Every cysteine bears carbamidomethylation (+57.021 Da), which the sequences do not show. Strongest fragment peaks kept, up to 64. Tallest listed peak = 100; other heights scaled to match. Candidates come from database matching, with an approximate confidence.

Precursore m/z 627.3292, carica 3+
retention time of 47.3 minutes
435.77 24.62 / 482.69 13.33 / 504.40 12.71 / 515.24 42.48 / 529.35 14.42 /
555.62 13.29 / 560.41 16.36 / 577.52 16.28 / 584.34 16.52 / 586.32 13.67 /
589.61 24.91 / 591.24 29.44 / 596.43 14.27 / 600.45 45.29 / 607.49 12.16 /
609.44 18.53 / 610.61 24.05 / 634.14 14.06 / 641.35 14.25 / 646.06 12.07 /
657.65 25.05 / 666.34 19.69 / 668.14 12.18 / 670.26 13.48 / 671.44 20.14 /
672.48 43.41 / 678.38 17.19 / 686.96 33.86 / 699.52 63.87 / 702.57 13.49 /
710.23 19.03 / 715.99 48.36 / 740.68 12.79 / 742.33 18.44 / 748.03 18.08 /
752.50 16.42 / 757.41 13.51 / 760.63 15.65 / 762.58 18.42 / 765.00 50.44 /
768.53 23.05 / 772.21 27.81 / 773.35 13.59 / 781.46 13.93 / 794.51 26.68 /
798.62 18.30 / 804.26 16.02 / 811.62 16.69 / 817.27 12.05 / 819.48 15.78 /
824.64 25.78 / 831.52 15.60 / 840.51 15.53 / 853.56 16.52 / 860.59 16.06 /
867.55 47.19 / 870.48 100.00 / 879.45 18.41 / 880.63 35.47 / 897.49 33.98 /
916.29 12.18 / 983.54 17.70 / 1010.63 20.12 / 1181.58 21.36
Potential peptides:
  RLSDQVPTIPTSTSYSK [near certain, 99%]
Modified residues: none
Monoisotopic mass: 1878.9687 Da
Neutral mass: 1878.966 Da
What each peak is: y6 (672.48), y8 +PT (870.48), y8++ (435.77), y9 +I (983.54), y11 +PT (1181.58), y14++ +DQV (762.58), b5 (600.45), b6 +V (699.52), b8 +PT (897.49), b9 +I (1010.63), b16++ (867.55)

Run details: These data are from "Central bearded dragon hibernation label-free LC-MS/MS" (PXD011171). Sample organism: Pogona vitticeps. The peptides come from proteins digested with trypsin. MS used: Orbitrap Fusion Lumos. Fragment m/z values are accurate only to about 0.5.